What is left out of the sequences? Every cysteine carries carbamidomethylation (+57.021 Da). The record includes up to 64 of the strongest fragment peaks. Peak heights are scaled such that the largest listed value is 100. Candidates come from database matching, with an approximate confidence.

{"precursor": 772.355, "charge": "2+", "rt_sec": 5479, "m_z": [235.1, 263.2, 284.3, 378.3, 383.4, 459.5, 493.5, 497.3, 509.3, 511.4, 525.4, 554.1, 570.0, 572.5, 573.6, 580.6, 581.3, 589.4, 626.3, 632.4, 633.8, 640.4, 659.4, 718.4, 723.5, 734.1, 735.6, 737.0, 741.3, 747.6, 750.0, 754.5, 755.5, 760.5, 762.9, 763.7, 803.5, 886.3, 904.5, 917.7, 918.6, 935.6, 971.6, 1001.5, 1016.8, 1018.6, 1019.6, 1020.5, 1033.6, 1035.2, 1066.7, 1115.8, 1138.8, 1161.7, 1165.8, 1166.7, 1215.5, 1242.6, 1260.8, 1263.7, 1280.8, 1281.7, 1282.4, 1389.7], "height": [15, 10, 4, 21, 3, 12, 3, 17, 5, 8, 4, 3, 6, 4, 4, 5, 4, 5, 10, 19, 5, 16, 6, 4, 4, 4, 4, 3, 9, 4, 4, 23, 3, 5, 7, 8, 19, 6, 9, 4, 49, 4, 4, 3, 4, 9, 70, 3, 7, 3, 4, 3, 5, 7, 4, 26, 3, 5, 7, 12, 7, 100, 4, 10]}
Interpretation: YVDFTDYEQVEK[+8.0142], very high
PTMs: a heavy SILAC label on K12; Formula: C64[13C]6H98N12[15N]2O25; Calculated monoisotopic mass: 1542.6970 Da; Intensity explained: 69%; Bond coverage: 10 of 11; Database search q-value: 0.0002; Organism: Staphylococcus aureus
Peak labels:
y10 1281.7
y8 1019.6
y7 918.6
y9 1166.7
b3 378.3
y6 803.5
y10-H2O++ 632.4
a4 497.3
y5 640.4
y10-H2O 1263.7
b2 263.2
b11 1389.7
b5 626.3
b6 741.3
b7 904.5
parent-H2O++ 763.7
y4 511.4
b8 1033.6
b9 1161.7
b10-H2O 1242.6
y2 284.3
b4 525.4
b6-H2O 723.5
y3 383.4
y8 isotope 1020.5
y4-H2O 493.5

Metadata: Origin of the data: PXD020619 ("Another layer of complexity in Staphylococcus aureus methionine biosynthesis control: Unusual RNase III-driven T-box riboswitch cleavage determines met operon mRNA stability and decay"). Sample species: Staphylococcus aureus subsp. aureus str. Newman. The digestion used trypsin. Ions fragmented via CID. Fragment masses are of low resolution, good to about 0.5 m/z.